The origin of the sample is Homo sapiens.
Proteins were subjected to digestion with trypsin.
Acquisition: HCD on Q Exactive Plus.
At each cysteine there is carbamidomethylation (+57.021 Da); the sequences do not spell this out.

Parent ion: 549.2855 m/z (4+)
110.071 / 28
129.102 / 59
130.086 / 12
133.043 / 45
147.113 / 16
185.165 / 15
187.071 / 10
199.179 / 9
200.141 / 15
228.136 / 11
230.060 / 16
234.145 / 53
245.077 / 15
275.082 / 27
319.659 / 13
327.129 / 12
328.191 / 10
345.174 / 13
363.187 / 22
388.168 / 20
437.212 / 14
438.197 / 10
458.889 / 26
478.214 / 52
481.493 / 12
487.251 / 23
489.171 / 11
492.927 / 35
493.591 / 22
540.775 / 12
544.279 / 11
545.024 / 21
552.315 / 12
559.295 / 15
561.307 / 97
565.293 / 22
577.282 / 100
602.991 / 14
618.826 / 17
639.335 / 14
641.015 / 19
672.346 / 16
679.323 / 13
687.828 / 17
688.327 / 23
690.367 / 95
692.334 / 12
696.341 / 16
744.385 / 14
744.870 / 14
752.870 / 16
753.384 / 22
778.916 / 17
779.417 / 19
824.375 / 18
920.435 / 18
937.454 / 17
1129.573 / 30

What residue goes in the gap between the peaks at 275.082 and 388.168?
For a gap of 113.086, the match is leucine or isoleucine (L/I), with residue mass 113.084.

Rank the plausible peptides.
CNILHADIKPDNILVN[Deamidated]ESK, probability 0.99

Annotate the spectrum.
110.071 imm. H | 129.102 y1-18 | 130.086 y1-17 | 133.043 a1 | 147.113 y1 | 187.071 internal AD | 200.141 internal NI-28 | 228.136 internal NI | 234.145 y2 | 245.077 internal N[Deamidated]E | 275.082 b2 | 319.659 b5^2 | 327.129 internal PDN | 345.174 y3-18 | 363.187 y3 | 388.168 b3 | 437.212 internal LHAD | 478.214 y4 | 545.024 prec-17^4 | 565.293 y10^2 | 577.282 y5 | 602.991 y16^3 | 687.828 b12-17^2 | 688.327 b12-17^2+i | 690.367 y6 | 696.341 b12^2 | 778.916 y14^2 | 779.417 y14^2+i | 824.375 b7 | 920.435 b8-17 | 937.454 b8 | 1129.573 y10